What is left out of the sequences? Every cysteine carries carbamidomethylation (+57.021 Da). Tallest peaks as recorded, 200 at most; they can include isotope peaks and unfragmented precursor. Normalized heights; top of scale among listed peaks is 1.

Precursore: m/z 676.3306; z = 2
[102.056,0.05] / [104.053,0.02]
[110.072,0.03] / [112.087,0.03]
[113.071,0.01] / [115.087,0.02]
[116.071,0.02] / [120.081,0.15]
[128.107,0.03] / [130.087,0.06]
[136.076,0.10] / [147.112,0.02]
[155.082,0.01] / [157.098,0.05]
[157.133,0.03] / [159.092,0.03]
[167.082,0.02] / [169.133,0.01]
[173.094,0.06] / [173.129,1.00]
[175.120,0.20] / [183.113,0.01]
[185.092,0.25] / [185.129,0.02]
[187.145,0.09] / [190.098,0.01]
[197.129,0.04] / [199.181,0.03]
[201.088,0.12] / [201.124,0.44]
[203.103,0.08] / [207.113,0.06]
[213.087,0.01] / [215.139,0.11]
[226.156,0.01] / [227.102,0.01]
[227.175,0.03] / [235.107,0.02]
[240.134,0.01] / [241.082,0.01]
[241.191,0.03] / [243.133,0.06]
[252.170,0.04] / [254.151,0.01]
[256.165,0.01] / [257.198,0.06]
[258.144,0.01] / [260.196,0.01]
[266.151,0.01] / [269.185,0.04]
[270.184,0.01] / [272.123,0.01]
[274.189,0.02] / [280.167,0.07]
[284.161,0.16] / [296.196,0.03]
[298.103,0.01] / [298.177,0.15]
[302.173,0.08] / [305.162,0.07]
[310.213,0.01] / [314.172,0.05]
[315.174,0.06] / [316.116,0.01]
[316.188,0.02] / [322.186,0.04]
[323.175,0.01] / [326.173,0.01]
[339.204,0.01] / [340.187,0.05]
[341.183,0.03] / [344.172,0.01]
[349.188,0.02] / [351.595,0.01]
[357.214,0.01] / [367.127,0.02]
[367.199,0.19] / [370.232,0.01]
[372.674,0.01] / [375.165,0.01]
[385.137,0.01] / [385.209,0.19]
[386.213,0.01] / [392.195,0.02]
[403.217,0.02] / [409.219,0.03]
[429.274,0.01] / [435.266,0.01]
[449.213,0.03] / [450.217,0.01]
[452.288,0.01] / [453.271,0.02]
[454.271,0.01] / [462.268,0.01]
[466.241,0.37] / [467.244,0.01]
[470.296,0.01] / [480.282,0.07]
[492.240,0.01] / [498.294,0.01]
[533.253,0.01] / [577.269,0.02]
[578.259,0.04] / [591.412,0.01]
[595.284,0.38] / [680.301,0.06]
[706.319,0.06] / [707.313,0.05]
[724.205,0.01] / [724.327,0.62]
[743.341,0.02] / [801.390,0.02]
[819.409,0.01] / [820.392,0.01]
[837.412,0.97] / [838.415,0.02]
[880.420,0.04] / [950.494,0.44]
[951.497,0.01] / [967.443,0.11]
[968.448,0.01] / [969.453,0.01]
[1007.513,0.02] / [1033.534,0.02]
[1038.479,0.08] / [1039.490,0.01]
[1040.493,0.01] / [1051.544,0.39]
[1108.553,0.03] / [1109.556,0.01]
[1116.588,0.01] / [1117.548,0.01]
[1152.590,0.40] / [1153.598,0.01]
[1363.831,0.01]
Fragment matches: y1 = 175.120; y3 = 492.240; y5 = 680.301; y7 = 880.420; y8 = 967.443; y9 = 1038.479; b2 = 201.088; b3 = 314.172; b4 = 385.209; y2-NH3 = 344.172; b4-H2O = 367.199; a2 = 173.094; a4 = 357.214; imm(E) = 102.056; imm(M) = 104.053; imm(R-NH3) = 112.087; imm(W) = 159.092; b4 isotope = 386.213; y8 isotope = 968.448; y8 2nd isotope = 969.453; y9 isotope = 1039.490; y9 2nd isotope = 1040.493
Best hit: AELASSLGMMWR
Match confidence: good, 90%
Could also be: nothing close
Molecular formula: C58H94N16O17S2; Theoretical neutral mass: 1350.6424 Da; Precursor error: +3.1 ppm; Backbone bonds with an ion: 7 of 11; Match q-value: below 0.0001
Probable co-eluting peptide: SLTTLLEEGSFR, 2+, precursor 676.86. Ions: b2 = 201.124; b3 = 302.173; y2 = 322.186; b4 = 403.217; y3 = 409.219; y4 = 466.241; y5 = 595.284; y6 = 724.327; y7 = 837.412; y8 = 950.494; y9 = 1051.544; y10 = 1152.590

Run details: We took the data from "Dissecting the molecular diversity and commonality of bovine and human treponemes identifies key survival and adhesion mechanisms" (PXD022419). Recorded for this sample: material: cell pellet. Peptides were generated by digestion with trypsin. Acquisition instrument: Q Exactive.